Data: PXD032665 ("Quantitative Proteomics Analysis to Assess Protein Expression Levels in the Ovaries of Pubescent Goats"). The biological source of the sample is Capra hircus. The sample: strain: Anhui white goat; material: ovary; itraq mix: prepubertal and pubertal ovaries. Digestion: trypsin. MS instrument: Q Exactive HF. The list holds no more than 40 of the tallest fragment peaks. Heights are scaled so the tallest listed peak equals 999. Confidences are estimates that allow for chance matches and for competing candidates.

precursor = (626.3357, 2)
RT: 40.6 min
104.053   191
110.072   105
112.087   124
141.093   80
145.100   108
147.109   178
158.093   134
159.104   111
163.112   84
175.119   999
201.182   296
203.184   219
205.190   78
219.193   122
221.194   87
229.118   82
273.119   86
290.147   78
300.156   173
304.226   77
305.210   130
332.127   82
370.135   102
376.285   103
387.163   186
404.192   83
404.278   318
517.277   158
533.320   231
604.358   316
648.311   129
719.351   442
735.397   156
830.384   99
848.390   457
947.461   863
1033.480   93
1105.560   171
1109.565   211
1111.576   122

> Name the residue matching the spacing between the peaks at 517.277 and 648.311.
Observed difference: 131.034. Matching residue: methionine (M). Residue mass: 131.040.

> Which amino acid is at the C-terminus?
The residue is arginine (R).

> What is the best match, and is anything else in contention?
[iTRAQ8plex]-VEAMLNDR
Match probability: 0.99

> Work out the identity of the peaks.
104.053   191 immonium M
110.072   105 ?
112.087   124 immonium R-NH3
141.093   80 ?
145.100   108 ?
147.109   178 ?
158.093   134 y1-NH3
159.104   111 ?
163.112   84 ?
175.119   999 y1
201.182   296 ?
203.184   219 ?
205.190   78 ?
219.193   122 ?
221.194   87 ?
229.118   82 ?
273.119   86 y2-NH3
290.147   78 y2
300.156   173 ?
304.226   77 ?
305.210   130 cleaved tag
332.127   82 internal EAM
370.135   102 ?
376.285   103 a1
387.163   186 y3-NH3
404.192   83 y3
404.278   318 b1
517.277   158 y4
533.320   231 b2
604.358   316 b3
648.311   129 y5
719.351   442 y6
735.397   156 b4
830.384   99 y7-H2O
848.390   457 y7
947.461   863 ?
1033.480   93 ?
1105.560   171 ?
1109.565   211 ?
1111.576   122 ?